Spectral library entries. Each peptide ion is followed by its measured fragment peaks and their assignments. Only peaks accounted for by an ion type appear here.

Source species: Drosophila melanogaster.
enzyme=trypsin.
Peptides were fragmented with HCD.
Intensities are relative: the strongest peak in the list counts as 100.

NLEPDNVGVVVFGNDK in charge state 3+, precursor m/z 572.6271
120.081: I = 69 "imm(F)"
129.103: I = 33 "y1-H2O"
130.087: I = 21 "y1-NH3"
147.113: I = 40 "y1"
200.140: I = 35 "a2"
211.109: I = 35 "b2-NH3"
228.135: I = 100 "b2"
357.178: I = 11 "b3"
376.184: I = 12 "y3"
433.206: I = 33 "y4"
437.201: I = 26 "b4-NH3"
580.275: I = 60 "y5"
679.343: I = 39 "y6"
683.302: I = 12 "b6"
778.409: I = 35 "y7"
934.499: I = 17 "y9"
Certainty: secure

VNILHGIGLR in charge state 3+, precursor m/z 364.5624
110.072: I = 68 "imm(H)"
175.120: I = 34 "y1"
214.120: I = 13 "b2"
228.135: I = 30 "internal GIG"
308.173: I = 8 "internal LHG"
326.699: I = 33 "y6++"
345.225: I = 20 "y3"
515.332: I = 100 "y5"
652.392: I = 75 "y6"
765.475: I = 51 "y7"
Certainty: secure